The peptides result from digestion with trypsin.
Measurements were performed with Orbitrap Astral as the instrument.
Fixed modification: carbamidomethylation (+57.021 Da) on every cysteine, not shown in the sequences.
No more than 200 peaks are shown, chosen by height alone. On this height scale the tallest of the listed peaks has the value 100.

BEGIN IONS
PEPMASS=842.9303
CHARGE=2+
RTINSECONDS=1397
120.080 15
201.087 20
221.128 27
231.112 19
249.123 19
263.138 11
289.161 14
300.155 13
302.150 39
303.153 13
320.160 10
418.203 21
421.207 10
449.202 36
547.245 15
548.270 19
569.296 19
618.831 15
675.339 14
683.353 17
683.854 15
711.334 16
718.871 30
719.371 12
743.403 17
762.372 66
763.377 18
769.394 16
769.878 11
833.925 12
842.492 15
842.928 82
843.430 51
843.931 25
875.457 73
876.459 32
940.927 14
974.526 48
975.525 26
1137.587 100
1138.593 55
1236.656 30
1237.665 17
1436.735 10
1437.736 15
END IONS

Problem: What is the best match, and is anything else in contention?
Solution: FTAEVYVLSKEEGGR (confidence 99%)

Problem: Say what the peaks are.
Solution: 1137.587 is y10+, 842.928 is p++, 875.457 is y8+, 762.372 is y7+, 1138.593 is y10+ 13C, 843.430 is p++ 13C, 974.526 is y9+, 302.150 is b3-H2O+, 449.202 is b4+, 876.459 is y8+ 13C, 1236.656 is y11+, 718.871 is y13++, 221.128 is a2+, 975.525 is y9+ 13C, 843.931 is p++ 13C2, 418.203 is y4+, 201.087 is int AE, 569.296 is y10++, 548.270 is b5+, 231.112 is b2-H2O+, 249.123 is b2+, 763.377 is y7+ 13C, 1237.665 is y11+ 13C, 683.353 is y12++, 711.334 is b6+, 769.394 is y14++, 683.854 is y12++ 13C, 618.831 is y11++, 547.245 is y5+, 120.080 is F immonium, 1437.736 is y13+ 13C, 675.339 is y6+, 289.161 is y3+, 300.155 is int AEV, 303.153 is b3-H2O+ 13C, 833.925 is p-H2O++, 719.371 is y13++ 13C, 263.138 is int VY, 421.207 is a4+, 1436.735 is y13+, 320.160 is b3+

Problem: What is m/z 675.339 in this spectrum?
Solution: Ion y6+ is the peak at m/z 675.339: the last 6 residues (KEEGGR), charge 1+.